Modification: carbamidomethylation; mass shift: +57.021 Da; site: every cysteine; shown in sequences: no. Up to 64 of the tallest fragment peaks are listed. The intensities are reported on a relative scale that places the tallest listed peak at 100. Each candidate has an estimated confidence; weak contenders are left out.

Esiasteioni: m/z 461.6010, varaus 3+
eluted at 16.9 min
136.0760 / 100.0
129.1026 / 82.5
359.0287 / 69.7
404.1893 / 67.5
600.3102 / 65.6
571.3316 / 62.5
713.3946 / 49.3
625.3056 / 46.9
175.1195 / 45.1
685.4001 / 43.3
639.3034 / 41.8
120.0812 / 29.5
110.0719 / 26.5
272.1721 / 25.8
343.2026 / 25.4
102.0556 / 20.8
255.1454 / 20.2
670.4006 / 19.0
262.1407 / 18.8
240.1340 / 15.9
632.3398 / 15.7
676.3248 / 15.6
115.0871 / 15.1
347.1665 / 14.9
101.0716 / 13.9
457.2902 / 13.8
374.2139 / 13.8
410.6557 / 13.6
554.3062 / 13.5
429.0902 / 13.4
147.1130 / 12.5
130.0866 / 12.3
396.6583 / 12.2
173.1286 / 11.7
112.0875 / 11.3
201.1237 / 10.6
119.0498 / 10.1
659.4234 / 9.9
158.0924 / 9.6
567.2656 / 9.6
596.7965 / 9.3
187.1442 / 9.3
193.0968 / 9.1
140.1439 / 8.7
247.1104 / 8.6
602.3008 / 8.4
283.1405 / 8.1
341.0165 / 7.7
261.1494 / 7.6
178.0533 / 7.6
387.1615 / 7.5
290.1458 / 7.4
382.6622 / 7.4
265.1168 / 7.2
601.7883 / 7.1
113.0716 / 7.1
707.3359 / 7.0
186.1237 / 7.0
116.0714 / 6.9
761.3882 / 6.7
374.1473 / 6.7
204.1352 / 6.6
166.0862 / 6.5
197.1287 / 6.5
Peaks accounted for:
175.1195 y1 +R
272.1721 y2 +P
457.2902 y4 +GK
571.3316 y5 +N
670.4006 y6 +V
201.1237 b2 +TV
600.3102 b5 +REN
713.3946 b6 +I
158.0924 y1-NH3
255.1454 y2-NH3
554.3062 y5-NH3
173.1286 a2
685.4001 a6
102.0556 imm. E
112.0875 imm. R-NH3
Suggested sequence: TVRENIVNGKPR
Certainty: 99%
Modifications: none
Theoretical neutral mass: 1381.7790 Da
Share of listed intensity explained: 32%
Bond coverage: 7 of 11
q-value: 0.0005
Measured neutral mass: 1381.781 Da
Stretches of unproven order: T1-V2, R3-N5, G9-K10

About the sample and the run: The proteins were cleaved with trypsin. Fragment spectra were generated by HCD and measured on Q Exactive HF.